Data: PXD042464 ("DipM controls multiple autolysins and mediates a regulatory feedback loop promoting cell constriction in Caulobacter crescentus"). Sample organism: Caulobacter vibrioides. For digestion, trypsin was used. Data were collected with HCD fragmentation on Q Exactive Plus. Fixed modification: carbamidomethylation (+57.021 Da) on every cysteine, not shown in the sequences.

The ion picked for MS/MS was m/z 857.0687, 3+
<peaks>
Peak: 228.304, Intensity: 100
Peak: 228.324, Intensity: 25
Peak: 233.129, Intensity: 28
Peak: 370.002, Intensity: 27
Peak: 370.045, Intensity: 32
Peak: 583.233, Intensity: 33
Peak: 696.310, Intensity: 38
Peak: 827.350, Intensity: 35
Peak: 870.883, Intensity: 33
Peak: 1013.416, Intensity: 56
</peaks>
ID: AHNEMIMGEVEDIGNVIGEDGAGLV
Probability correct: 60%
Observed mass: 2568.184 Da
What each peak is:
583.233 b5
696.310 b6
827.350 b7
1013.416 b9